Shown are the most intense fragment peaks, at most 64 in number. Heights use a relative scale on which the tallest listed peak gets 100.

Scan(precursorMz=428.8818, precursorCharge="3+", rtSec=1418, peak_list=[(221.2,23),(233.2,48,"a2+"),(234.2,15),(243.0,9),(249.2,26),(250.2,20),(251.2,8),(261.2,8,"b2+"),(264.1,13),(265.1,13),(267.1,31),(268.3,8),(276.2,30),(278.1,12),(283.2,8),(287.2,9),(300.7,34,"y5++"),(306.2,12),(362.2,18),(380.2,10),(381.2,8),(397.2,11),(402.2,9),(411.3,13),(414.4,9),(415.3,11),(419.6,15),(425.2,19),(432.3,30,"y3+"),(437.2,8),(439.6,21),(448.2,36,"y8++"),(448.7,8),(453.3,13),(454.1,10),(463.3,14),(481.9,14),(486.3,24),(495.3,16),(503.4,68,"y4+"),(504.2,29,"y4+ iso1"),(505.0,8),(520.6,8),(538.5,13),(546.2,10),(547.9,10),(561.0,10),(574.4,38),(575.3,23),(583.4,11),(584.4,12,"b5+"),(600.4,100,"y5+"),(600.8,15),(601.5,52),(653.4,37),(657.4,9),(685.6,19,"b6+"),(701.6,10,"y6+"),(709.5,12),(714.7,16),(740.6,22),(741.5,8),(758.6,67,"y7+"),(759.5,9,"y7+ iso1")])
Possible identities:
1. FIEHGTPAQRE, very high
Modifications: none
Chemical formula: C56H85N17O18
Theoretical neutral mass: 1283.6258 Da
Precursor mass error: -1.8 ppm
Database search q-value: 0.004
Observed mass: 1283.624 Da
Peptide ends: one end was not made by the enzyme
Residues the ladder does not order: F1-I2, Q9-E11

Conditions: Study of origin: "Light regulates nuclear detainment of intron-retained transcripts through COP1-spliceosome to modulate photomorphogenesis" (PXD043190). Derived from Arabidopsis thaliana. The sample: genotype: DCS4 overexpression (Flag tag); treatment: immunoprecipitation bait DCS4 (Flag tag). The digest was prepared with trypsin. Spectra were acquired by HCD fragmentation; the instrument was Orbitrap Fusion. Low-resolution MS/MS; allow 0.5 m/z on fragment masses.